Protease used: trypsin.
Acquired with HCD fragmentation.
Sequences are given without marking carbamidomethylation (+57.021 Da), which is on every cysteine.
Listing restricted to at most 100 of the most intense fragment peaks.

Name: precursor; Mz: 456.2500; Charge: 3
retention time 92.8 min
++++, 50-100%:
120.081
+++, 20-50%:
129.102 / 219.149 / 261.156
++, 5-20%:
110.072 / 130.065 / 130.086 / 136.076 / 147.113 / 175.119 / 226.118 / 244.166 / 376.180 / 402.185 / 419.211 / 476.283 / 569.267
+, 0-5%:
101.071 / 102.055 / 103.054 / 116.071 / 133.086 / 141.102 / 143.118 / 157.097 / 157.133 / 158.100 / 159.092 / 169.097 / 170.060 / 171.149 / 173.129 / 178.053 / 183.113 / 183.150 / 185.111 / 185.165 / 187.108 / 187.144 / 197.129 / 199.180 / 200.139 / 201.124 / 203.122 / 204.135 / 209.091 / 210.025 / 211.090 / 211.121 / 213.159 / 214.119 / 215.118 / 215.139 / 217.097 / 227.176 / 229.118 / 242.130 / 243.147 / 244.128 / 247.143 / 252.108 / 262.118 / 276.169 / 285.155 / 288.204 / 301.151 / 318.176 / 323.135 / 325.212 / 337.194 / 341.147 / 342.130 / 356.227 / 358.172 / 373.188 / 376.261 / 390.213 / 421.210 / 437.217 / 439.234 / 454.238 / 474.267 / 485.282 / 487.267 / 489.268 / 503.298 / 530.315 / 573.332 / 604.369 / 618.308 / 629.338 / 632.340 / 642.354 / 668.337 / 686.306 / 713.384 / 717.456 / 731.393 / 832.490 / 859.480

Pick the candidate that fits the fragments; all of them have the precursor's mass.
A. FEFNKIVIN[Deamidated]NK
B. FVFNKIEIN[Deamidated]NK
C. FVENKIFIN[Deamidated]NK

The answer is B, FVFNKIEIN[Deamidated]NK. Count the b and y ions that match: 5 for A, 9 for B and 5 for C.

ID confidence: firm, 99%
Fragment ions:
102.055 imm(E)
120.081 imm(F)
129.102 y1-H2O
130.086 y1-NH3
147.113 y1
219.149 a2
243.147 y2-H2O
244.128 y2-NH3
247.143 b2
261.156 y2
356.227 NKI internal
358.172 y3-H2O
376.180 y3
390.213 FNK internal
487.267 y8 2+
489.268 y4
503.298 FNKI internal
618.308 y5
713.384 y6-H2O
731.393 y6
859.480 y7